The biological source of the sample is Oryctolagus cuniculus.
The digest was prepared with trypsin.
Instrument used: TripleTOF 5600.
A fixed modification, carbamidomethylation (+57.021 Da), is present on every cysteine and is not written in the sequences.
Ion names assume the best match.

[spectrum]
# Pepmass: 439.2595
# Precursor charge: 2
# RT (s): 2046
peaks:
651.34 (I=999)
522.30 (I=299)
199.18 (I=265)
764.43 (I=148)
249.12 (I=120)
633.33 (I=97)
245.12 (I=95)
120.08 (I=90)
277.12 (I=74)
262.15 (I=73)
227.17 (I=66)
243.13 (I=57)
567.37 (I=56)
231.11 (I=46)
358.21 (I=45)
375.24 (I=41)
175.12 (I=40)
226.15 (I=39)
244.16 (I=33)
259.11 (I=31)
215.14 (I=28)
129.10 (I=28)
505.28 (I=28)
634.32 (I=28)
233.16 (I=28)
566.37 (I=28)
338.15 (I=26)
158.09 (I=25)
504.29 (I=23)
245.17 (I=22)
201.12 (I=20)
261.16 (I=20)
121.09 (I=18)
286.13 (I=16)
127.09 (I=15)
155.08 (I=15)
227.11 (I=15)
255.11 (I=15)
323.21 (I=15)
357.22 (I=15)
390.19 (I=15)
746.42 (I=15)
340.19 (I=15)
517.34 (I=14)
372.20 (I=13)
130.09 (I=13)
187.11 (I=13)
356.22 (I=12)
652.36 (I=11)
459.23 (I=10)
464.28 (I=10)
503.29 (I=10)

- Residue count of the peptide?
  Its length is 7 residues.

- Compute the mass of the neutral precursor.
  With 1.00728 as the proton mass, (m/z − 1.00728) × 2 = 876.504 Da.

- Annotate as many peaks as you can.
  175.12,y1
262.15,y2
375.24,y3
522.30,y4
651.34,y5
764.43,y6
227.17,b2
356.22,b3
503.29,b4
158.09,y1-NH3
245.12,y2-NH3
357.22,y3-H2O
358.21,y3-NH3
504.29,y4-H2O
505.28,y4-NH3
633.33,y5-H2O
634.32,y5-NH3
746.42,y6-H2O
199.18,a2
201.12,int LS
243.13,int IE
249.12,int EF-CO
259.11,int EF-H2O
261.16,int FL
277.12,int EF
120.08,immonium F

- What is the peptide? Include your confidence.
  {"LIEFLSR": "very strong, 99%"}

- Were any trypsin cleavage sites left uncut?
  None.

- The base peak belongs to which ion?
  The signal at m/z 651.34 corresponds to y5, namely the last 5 residues (EFLSR), charge 1+.

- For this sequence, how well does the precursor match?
  Error in ppm: -2.8 (calculated m/z 439.2607).

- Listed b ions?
  b2, b3 and b4.